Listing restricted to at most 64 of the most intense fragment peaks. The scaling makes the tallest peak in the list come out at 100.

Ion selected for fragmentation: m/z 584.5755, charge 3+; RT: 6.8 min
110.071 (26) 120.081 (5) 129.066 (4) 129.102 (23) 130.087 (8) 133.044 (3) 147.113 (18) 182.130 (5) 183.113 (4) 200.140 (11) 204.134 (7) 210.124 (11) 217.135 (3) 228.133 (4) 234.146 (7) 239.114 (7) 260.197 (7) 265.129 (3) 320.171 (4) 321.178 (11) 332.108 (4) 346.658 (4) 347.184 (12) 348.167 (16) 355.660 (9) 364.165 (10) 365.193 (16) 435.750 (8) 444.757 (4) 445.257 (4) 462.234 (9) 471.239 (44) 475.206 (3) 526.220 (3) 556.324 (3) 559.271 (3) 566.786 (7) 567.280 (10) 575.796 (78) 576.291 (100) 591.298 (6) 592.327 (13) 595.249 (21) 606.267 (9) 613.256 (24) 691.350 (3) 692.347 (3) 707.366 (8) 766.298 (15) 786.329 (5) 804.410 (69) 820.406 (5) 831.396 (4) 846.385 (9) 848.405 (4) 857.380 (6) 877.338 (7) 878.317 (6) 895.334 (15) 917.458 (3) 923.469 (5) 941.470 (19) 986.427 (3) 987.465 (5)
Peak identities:
147.113,y(1)+
204.134,y(2)+
364.165,y(3)+
606.267,y(5)+
766.298,y(6)+
895.334,y(7)+
239.114,b(2)+
613.256,b(6)+
355.660,b(7)++
857.380,b(8)+
986.427,b(9)+
129.102,y(1)-H2O+
130.087,y(1)-NH3+
877.338,y(7)-H2O+
878.317,y(7)-NH3+
595.249,b(6)-H2O+
346.658,b(7)-H2O++
110.071,imm H
120.081,imm F
133.044,imm C(cam)
Candidates:
- THTGESPFEC(cam)NQC(cam)GK, probability 99%
Mods: carbamidomethylation on C10 and carbamidomethylation on C13 | Molecular formula: C70H106N22O27S2 | Calculated monoisotopic mass: 1750.7039 Da | Error: +0.4 ppm | Bond coverage: 9 of 14 | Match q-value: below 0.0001 | Residues the ladder does not order: T1-H2, T3-S6, N11-Q12

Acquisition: Sample: Homo sapiens. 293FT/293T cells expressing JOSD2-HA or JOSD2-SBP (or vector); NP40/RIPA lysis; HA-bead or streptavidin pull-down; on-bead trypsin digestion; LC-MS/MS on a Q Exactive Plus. Sample conditions: material: cell lysate affinity pull-down. Digestion protease: trypsin. Fragmentation by HCD; spectra measured on Q Exactive Plus.